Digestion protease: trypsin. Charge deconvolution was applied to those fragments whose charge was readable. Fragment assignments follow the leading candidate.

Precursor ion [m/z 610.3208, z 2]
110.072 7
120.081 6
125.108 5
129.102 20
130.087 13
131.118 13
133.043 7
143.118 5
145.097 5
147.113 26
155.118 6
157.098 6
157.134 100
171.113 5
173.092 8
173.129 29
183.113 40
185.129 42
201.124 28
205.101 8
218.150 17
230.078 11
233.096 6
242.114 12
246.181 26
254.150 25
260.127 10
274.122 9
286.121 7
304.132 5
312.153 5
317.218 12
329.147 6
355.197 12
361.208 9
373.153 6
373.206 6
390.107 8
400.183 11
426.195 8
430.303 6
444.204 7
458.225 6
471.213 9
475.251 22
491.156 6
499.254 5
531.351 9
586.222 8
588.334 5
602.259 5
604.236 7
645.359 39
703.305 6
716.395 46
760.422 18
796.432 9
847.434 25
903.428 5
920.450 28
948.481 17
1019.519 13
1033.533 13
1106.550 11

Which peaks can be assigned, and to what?
m/z 147.113: y1 +K
m/z 246.181: y2 +V
m/z 361.208: y3 +D
m/z 475.251: y4 +N
m/z 588.334: y5 +I
m/z 645.359: y6 +G
m/z 716.395: y7 +A
m/z 847.434: y8 +M
m/z 948.481: y9 +T
m/z 1019.519: y10 +A
m/z 1106.550: y11 +S
m/z 201.124: b2 +LS
m/z 373.206: b4 +AT
m/z 129.102: y1-18
m/z 130.087: y1-17
m/z 458.225: y4-17
m/z 183.113: b2-18
m/z 254.150: b3-18
m/z 355.197: b4-18
m/z 173.129: a2
m/z 143.118: internal GI-28
m/z 145.097: internal AT-28
m/z 171.113: internal GI
m/z 173.092: internal AT
m/z 205.101: internal TM-28
m/z 230.078: internal ND
m/z 233.096: internal TM
m/z 286.121: internal ATM-18
m/z 304.132: internal ATM
m/z 329.147: internal NDV
m/z 400.183: internal GIND

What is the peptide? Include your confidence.
LSATMAGINDVK
Confidence: confident, 99%

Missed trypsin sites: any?
No missed sites.